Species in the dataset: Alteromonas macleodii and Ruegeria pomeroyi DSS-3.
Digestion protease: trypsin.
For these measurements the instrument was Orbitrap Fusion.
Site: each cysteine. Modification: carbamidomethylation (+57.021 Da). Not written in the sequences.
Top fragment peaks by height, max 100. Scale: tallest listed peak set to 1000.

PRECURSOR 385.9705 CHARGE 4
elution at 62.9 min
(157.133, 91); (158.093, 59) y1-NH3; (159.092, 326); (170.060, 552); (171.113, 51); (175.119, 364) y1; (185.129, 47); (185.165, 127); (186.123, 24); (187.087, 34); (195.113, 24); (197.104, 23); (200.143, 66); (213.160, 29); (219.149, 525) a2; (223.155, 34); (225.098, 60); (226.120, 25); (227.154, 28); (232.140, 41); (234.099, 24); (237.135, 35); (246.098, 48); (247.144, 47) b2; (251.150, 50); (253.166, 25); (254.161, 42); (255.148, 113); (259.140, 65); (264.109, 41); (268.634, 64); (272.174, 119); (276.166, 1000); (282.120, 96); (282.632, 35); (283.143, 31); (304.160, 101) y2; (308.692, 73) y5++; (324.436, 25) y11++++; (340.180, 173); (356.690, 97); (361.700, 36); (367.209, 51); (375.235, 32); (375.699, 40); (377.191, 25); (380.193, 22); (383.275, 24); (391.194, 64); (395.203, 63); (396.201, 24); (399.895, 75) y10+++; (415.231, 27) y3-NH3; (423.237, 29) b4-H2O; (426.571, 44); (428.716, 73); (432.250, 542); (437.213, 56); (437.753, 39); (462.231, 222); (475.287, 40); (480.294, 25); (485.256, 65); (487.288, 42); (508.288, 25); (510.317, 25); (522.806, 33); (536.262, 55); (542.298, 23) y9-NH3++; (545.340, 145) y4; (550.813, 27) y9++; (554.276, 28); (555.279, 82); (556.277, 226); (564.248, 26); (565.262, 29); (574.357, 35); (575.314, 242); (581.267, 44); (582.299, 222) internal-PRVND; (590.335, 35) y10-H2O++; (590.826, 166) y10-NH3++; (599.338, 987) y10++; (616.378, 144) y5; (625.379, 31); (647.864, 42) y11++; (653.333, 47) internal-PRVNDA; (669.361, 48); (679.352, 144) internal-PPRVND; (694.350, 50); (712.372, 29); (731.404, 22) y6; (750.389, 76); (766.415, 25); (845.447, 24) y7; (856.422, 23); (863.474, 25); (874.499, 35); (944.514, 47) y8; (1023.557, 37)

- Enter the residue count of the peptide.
  A total of 13 residues.

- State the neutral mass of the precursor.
  First m/z − 1.00728, then × 4: 1539.853 Da.

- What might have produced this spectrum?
  FVPPRVNDALKER
Posterior probability: 99%
Likely interfering peptide: WLGSHLADTR/3 at m/z 385.87, with y2 276.166, y3 391.194, y4 462.231, y5 575.314, y6 712.372, y8 856.422